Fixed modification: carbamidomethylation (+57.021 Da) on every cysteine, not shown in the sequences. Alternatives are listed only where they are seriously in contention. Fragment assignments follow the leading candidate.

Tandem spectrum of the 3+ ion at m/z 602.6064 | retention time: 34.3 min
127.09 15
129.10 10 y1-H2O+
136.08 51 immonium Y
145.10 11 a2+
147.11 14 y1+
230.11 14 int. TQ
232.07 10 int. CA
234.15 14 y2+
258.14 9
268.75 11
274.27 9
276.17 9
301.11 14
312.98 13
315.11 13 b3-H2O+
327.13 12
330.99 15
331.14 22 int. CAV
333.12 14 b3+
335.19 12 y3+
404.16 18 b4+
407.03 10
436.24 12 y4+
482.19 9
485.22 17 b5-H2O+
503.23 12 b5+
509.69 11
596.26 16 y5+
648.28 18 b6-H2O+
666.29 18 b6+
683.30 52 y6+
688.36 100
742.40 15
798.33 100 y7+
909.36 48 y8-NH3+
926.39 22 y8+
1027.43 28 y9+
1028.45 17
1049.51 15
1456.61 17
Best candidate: ATCAVYLTQDSCTTSK (very high)
Molecular formula: C73H120N20O29S2 | Explained intensity: 64% | Backbone bonds with an ion: 13 of 15 | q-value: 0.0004 | Order taken from the database: A1-C3

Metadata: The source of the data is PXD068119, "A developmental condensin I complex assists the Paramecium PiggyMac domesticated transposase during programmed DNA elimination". Sample source (organism): Paramecium tetraurelia. Protease for the digest: trypsin. Measurements were performed with timsTOF Pro 2 as the instrument.